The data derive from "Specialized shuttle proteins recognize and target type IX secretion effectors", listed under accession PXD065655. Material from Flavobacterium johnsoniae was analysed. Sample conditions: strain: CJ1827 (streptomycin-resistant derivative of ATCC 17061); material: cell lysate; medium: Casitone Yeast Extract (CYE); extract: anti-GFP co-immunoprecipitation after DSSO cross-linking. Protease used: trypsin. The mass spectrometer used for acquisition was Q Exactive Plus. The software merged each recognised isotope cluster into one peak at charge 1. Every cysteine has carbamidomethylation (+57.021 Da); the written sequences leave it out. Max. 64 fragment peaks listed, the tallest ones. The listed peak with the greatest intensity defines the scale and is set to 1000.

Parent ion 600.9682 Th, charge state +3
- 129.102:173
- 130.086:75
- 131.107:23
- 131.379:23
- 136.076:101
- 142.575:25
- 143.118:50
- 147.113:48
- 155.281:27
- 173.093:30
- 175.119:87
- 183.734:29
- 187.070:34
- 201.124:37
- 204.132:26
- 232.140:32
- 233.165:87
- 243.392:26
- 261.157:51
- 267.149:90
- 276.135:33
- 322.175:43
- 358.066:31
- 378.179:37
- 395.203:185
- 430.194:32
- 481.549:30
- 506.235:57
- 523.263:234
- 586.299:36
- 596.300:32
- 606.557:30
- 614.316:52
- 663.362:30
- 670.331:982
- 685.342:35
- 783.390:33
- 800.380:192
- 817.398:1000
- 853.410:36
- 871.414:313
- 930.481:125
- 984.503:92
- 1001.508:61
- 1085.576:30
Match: GEKDAGLEALFFQYGR - confident
Modified residues: none | Theoretical neutral mass: 1799.8842 Da | Mass error: -0.8 ppm | Share of listed intensity explained: 75% | Bonds covered: 10 of 15 | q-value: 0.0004 | Source protein: Candidate alpha-L-fucosidase Glycoside hydrolase family 95 (Fjoh_3112, A5FF87) | Stretches of unproven order: G1-E2, K3-D4, A5-E8
What each peak is: {"136.08": "immonium Y", "175.12": "y1+", "187.07": "b2+", "232.14": "y2+", "276.14": "internal FQ", "378.18": "y3-NH3+", "395.20": "y3+", "430.19": "b4+", "506.24": "y4-NH3+", "523.26": "y4+", "670.33": "y5+", "800.38": "b8+", "817.40": "y6+", "853.41": "b9-H2O+", "871.41": "b9+", "930.48": "y7+", "984.50": "b10+", "1001.51": "y8+"}